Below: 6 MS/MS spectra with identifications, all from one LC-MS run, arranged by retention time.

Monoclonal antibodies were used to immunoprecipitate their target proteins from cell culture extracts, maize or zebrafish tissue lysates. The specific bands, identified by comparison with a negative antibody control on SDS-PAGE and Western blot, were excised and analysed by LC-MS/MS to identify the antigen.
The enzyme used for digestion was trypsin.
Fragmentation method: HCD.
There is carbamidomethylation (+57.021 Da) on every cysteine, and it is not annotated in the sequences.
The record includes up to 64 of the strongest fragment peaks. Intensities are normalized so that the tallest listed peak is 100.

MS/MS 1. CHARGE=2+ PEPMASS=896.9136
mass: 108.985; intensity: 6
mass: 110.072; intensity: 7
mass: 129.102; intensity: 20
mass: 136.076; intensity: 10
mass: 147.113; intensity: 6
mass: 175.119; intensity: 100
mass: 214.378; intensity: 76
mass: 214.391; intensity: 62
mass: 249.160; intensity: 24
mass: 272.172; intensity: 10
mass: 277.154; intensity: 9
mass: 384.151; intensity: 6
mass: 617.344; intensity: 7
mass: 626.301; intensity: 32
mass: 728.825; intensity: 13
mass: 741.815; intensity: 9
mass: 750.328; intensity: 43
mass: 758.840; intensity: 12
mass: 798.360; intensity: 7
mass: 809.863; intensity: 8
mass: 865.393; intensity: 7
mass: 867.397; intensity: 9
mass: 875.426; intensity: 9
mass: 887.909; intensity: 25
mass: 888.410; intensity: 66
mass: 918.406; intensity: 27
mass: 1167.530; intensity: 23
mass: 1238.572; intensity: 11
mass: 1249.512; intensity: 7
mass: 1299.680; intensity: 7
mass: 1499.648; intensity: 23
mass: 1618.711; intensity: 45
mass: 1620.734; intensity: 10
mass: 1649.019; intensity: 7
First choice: IYPSREEYEAHQDR
Estimated confidence: 0.90
Formula: C77H113N23O27; Share of listed intensity explained: 65%; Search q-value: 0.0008; Species: Homo sapiens
Assignments: 175.119 y(1), 626.301 y(5), 918.406 y(7), 758.840 y(12) 2+, 277.154 b(2), 617.344 b(5), 875.426 b(7), 1167.530 b(9), 1238.572 b(10), 1618.711 b(13), 809.863 b(13) 2+, 1499.648 y(12)-NH3, 750.328 y(12)-NH3 2+, 249.160 a(2), 887.909 precursor-H2O 2+, 888.410 precursor-NH3 2+, 110.072 imm(H), 136.076 imm(Y)

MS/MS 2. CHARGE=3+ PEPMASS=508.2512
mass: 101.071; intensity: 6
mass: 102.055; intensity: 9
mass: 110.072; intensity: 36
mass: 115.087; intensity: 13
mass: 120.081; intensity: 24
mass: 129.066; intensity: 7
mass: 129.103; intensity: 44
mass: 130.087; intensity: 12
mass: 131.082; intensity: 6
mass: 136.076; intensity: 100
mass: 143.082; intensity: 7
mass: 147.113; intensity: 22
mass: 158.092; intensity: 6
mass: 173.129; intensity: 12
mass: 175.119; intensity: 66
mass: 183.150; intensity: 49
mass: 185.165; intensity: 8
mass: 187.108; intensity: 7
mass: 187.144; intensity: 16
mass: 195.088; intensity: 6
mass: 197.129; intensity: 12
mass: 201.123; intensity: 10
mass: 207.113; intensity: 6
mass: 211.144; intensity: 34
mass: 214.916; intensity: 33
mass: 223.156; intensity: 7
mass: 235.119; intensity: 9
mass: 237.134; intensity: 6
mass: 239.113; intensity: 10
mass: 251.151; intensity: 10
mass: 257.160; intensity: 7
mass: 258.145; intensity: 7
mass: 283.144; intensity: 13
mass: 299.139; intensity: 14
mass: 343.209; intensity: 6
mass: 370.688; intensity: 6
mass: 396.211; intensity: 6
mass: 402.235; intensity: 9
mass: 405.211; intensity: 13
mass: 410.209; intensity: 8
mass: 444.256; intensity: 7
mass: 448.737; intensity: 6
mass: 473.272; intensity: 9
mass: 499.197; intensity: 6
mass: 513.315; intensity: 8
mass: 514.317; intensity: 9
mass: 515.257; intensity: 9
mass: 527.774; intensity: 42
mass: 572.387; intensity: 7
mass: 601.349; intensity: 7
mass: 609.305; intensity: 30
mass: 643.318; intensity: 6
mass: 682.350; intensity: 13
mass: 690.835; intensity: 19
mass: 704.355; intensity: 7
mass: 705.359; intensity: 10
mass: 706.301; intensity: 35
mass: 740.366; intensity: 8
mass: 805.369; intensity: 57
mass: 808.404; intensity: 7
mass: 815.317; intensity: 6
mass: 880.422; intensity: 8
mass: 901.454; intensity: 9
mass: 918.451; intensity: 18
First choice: AAYYSAAGPRPGADR
Estimated confidence: 0.90
Formula: C66H99N21O21; Share of listed intensity explained: 30%; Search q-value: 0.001; Species: Homo sapiens
Assignments: 175.119 y(1), 515.257 y(5), 448.737 y(9) 2+, 527.774 y(11) 2+, 609.305 y(12) 2+, 690.835 y(13) 2+, 143.082 b(2), 158.092 y(1)-NH3, 808.404 y(8)-NH3, 115.087 a(2), 136.076 imm(Y)

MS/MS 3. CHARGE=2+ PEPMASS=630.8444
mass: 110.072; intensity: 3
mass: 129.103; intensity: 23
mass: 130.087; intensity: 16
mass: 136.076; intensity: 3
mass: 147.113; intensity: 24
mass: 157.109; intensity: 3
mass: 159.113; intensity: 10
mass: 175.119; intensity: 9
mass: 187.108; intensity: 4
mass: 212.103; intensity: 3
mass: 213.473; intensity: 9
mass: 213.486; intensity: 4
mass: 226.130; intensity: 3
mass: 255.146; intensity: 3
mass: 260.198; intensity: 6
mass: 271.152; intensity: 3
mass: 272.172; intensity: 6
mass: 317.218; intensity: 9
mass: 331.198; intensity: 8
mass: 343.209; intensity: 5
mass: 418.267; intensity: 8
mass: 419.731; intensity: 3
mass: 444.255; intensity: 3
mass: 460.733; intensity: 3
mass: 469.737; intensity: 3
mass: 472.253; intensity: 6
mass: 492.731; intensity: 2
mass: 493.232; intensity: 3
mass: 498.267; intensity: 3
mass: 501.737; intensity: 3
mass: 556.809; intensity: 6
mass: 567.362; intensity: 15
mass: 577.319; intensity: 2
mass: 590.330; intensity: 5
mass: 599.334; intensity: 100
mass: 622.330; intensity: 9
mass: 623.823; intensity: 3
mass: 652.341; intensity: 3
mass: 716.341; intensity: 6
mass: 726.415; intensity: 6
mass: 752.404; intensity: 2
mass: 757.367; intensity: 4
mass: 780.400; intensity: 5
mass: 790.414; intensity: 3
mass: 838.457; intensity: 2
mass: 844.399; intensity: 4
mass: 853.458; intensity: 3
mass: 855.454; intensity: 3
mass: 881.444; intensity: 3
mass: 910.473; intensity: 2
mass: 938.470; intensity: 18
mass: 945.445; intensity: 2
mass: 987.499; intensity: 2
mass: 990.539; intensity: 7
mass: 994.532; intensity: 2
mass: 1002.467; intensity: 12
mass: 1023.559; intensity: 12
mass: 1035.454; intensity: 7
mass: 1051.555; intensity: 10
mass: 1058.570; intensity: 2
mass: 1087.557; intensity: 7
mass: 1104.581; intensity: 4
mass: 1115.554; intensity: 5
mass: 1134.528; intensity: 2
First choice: RNPALYASNVR
Estimated confidence: 0.90
Formula: C54H89N19O16; Share of listed intensity explained: 11%; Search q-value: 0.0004; Species: Homo sapiens
Assignments: 175.119 y(1), 990.539 y(9), 1104.581 y(10), 271.152 b(2), 987.499 b(9), 157.109 y(1)-H2O, 1087.557 y(10)-NH3, 855.454 b(8)-H2O, 622.330 precursor-NH3 2+, 136.076 imm(Y)

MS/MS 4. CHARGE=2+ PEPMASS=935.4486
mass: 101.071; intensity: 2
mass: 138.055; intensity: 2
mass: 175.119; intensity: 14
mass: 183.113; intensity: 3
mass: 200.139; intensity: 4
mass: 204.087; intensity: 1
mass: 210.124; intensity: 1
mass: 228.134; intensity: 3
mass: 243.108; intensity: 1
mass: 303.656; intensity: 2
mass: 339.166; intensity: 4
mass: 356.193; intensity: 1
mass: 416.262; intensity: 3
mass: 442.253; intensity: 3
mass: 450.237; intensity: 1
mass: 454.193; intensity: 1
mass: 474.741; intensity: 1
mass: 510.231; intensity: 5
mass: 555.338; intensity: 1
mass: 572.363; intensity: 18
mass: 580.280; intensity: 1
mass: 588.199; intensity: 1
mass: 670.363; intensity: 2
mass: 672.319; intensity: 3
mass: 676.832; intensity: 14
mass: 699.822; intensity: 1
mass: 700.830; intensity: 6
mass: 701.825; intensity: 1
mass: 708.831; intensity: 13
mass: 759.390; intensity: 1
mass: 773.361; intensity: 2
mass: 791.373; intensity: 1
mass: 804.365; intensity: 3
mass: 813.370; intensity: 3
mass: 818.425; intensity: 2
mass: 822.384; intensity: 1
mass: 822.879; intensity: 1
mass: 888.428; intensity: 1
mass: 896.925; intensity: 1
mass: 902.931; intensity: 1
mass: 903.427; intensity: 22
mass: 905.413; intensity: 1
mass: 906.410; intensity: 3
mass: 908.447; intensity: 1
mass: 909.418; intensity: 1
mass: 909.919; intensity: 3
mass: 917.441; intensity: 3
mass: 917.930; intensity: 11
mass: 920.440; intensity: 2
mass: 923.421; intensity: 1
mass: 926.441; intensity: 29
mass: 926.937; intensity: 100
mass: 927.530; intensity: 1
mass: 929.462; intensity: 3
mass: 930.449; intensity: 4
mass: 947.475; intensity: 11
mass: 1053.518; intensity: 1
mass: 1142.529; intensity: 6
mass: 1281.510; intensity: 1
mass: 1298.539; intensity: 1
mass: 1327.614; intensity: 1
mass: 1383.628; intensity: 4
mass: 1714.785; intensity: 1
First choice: QVQNGPSPDEMDIQRR
Estimated confidence: 0.99
Formula: C75H124N26O28S; Share of listed intensity explained: 69%; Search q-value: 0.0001; Species: Homo sapiens
Assignments: 175.119 y(1), 572.363 y(4), 818.425 y(6), 947.475 y(7), 580.280 y(9) 2+, 672.319 y(11) 2+, 700.830 y(12) 2+, 228.134 b(2), 356.193 b(3), 923.421 b(9), 1298.539 b(12), 442.253 y(3)-NH3, 555.338 y(4)-NH3, 670.363 y(5)-NH3, 929.462 y(7)-H2O, 930.449 y(7)-NH3, 1142.529 y(9)-NH3, 1383.628 y(12)-NH3, 813.370 y(14)-NH3 2+, 210.124 b(2)-H2O, 339.166 b(3)-NH3, 510.231 b(5)-NH3, 791.373 b(8)-NH3, 905.413 b(9)-H2O, 1281.510 b(12)-NH3, 101.071 a(1), 200.139 a(2), 926.441 precursor-H2O 2+, 926.937 precursor-NH3 2+, 243.108 internal QN, 588.199 internal PDEMD

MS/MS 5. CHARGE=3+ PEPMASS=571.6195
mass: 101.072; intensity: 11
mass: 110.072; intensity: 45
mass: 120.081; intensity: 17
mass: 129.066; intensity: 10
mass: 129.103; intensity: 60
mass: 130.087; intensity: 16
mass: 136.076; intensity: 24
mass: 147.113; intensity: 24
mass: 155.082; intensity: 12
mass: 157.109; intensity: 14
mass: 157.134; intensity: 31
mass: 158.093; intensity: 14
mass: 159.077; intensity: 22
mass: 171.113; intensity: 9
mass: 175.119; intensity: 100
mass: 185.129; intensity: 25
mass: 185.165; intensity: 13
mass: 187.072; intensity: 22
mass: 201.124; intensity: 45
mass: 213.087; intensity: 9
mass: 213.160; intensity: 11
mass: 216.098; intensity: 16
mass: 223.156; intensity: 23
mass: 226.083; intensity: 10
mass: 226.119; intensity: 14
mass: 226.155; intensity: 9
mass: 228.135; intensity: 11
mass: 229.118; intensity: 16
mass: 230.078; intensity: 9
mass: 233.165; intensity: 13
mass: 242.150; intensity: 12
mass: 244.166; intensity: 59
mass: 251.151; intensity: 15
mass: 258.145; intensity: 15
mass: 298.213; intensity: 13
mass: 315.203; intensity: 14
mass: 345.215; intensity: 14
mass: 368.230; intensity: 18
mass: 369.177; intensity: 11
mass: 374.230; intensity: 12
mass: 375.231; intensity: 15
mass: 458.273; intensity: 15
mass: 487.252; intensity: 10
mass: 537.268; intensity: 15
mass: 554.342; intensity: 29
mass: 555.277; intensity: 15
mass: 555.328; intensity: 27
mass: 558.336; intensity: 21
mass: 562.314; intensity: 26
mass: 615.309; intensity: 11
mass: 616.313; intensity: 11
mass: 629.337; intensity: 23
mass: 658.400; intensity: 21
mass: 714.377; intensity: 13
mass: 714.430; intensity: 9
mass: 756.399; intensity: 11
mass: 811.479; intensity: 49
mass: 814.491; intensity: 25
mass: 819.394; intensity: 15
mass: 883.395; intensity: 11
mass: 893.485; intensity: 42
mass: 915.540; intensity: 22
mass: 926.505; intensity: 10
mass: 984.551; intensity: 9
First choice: ALLANQDSGEVQQDPK
Estimated confidence: 0.90
Formula: C71H117N21O28; Share of listed intensity explained: 22%; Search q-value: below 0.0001; Species: Homo sapiens
Assignments: 147.113 y(1), 244.166 y(2), 487.252 y(4), 615.309 y(5), 714.377 y(6), 185.129 b(2), 298.213 b(3), 129.103 y(1)-H2O, 130.087 y(1)-NH3, 226.155 y(2)-H2O, 157.134 a(2), 101.072 imm(Q)

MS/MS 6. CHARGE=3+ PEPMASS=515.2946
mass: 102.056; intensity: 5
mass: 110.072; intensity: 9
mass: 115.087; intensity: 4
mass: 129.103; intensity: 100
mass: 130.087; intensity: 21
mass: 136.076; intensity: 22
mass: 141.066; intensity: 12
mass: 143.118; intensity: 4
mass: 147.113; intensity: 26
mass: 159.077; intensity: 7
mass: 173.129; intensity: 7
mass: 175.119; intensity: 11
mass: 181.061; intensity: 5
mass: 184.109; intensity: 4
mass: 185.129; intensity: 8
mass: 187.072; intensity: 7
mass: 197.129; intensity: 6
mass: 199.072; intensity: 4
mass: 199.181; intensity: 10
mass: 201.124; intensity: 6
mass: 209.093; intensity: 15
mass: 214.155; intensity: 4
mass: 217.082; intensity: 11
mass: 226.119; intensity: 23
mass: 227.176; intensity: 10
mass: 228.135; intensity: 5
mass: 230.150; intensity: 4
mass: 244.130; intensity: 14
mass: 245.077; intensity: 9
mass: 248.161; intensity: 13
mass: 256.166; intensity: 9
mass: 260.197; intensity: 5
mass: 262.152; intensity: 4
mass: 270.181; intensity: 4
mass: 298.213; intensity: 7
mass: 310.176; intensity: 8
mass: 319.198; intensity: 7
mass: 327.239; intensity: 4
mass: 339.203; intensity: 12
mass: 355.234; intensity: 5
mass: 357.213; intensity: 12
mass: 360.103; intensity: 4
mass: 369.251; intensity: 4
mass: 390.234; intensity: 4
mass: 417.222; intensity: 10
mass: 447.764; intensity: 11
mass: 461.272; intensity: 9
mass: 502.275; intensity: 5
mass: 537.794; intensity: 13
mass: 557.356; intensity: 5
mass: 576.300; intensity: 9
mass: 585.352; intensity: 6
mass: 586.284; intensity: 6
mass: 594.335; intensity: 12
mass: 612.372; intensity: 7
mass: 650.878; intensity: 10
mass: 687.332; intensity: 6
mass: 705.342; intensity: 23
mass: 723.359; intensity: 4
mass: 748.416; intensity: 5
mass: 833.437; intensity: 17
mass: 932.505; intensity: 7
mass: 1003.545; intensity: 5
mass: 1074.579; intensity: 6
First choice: DKLLAAVKEDAAATK
Estimated confidence: 0.99
Formula: C67H118N18O23; Share of listed intensity explained: 72%; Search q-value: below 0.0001; Species: Homo sapiens
Assignments: 147.113 y(1), 248.161 y(2), 319.198 y(3), 390.234 y(4), 461.272 y(5), 576.300 y(6), 705.342 y(7), 833.437 y(8), 417.222 y(8) 2+, 932.505 y(9), 1003.545 y(10), 502.275 y(10) 2+, 1074.579 y(11), 537.794 y(11) 2+, 594.335 y(12) 2+, 650.878 y(13) 2+, 244.130 b(2), 357.213 b(3), 612.372 b(6), 129.103 y(1)-H2O, 130.087 y(1)-NH3, 230.150 y(2)-H2O, 687.332 y(7)-H2O, 226.119 b(2)-H2O, 339.203 b(3)-H2O, 159.077 internal DA-CO, 185.129 internal LA, 187.072 internal DA, 199.181 internal LL-CO, 217.082 internal ED-CO, 227.176 internal LL, 245.077 internal ED, 256.166 internal LAA, 298.213 internal LLA, 355.234 internal LAAV, 369.251 internal LLAA, 102.056 imm(E)